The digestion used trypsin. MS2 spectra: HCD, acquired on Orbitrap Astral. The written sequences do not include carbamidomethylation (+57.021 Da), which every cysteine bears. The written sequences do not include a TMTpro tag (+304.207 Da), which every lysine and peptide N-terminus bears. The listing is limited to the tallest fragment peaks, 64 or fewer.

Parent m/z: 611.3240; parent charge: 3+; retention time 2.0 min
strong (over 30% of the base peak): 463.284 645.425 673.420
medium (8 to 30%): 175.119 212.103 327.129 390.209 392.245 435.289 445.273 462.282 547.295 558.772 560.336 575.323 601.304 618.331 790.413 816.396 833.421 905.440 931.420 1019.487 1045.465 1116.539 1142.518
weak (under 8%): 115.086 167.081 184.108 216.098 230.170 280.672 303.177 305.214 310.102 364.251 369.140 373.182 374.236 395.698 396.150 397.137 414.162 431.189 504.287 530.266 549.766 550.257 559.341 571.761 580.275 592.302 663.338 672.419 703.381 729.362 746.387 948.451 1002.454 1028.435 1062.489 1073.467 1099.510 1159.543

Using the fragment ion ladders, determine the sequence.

From precursor m/z 611.3240 and charge 3+, the neutral mass comes to 1830.950 Da.

The y-ion series, read from the C-terminus, with a start of 19.018 (water plus a proton):
y1 175.119: +156.101 = R
y? 303.177: +128.058 = a mass that would fit Q, or A + G
y? 390.209: +87.032 = S
y? 547.295: +157.086 = R(+0.98)
y? 618.331: +71.036 = A
y? 746.387: +128.056 = Q
y? 833.421: +87.034 = S
y? 948.451: +115.030 = D
y? 1062.489: +114.038 = N
y? 1159.543: +97.054 = P
Mass difference, last y ion to MH+: 672.41 = a gap (residues unknown)

Stepping through the b ions from the N-terminus, beginning from a proton (1.007):
b1 392.245: +391.238 = S with the terminal +304.21
b2 463.284: +71.039 = A
b3 560.336: +97.052 = P
b4 673.420: +113.084 = L/I

These steps get as far as SAPLPNDSQAR[Deamidated]S{128.058}R, leaving the gaps open. Mass does not tell L from I, so L stands for either.

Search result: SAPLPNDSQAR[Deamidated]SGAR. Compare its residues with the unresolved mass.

GA accounts for the 128.058 gap (calc. 128.059).
Total: 1830.951 Da calculated, 1830.950 Da from the precursor.

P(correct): 90%
Assignments:
* 175.119 = y_1
* 184.108 = int PN-CO
* 212.103 = int PN
* 216.098 = int SQ
* 303.177 = y_3
* 305.214 = intact tag
* 327.129 = int PND
* 364.251 = a_1
* 373.182 = y_4-NH3
* 390.209 = y_4
* 392.245 = b_1
* 414.162 = int PNDS
* 435.289 = a_2
* 445.273 = b_2-H2O
* 463.284 = b_2
* 530.266 = y_5-NH3
* 547.295 = y_5
* 560.336 = b_3
* 571.761 = y_11-NH3^2+
* 580.275 = y_11^2+
* 601.304 = y_6-NH3
* 618.331 = y_6
* 645.425 = a_4
* 673.420 = b_4
* 729.362 = y_7-NH3
* 746.387 = y_7
* 816.396 = y_8-NH3
* 833.421 = y_8
* 931.420 = y_9-NH3
* 948.451 = y_9
* 1045.465 = y_10-NH3
* 1062.489 = y_10
* 1142.518 = y_11-NH3
* 1159.543 = y_11